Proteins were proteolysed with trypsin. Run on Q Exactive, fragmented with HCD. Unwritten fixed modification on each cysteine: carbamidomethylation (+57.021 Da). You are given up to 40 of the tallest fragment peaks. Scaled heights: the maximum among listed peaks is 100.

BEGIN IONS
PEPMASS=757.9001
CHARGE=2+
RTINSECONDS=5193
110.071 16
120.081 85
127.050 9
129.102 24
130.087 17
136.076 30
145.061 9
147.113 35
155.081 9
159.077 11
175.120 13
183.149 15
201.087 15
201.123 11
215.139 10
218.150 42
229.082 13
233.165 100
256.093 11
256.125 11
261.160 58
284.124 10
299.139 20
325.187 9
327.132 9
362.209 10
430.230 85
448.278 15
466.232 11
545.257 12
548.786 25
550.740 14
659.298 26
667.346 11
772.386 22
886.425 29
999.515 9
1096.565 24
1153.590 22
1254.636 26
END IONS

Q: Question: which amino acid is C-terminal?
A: Lysine [K].

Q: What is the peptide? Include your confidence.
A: FLTGPLNLNDPDAK
Estimated confidence: near certain, 99%

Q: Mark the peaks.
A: 120.081 = Imm-F; 129.102 = y1-H2O+; 130.087 = y1-NH3+; 147.113 = y1+; 155.081 = int GP; 159.077 = int TG; 201.123 = y2-NH3+; 215.139 = int LT; 218.150 = y2+; 233.165 = a2+; 261.160 = b2+; 284.124 = int PDA; 325.187 = int PLN; 327.132 = int NDP; 362.209 = b3+; 430.230 = y4+; 545.257 = y5+; 548.786 = y10++; 659.298 = y6+; 667.346 = int PLNLND; 772.386 = y7+; 886.425 = y8+; 999.515 = y9+; 1096.565 = y10+; 1153.590 = y11+; 1254.636 = y12+

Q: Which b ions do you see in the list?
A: b2 and b3.

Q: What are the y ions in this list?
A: y1, y2, y4, y5, y6, y7, y8, y9, y10, y11 and y12.

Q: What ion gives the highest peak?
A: The m/z 233.165 peak is a2+, meaning the first 2 residues (FL), charge 1+, minus CO.

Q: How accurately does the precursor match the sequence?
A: Calculation gives m/z 757.8961, hence an error of +5.3 ppm.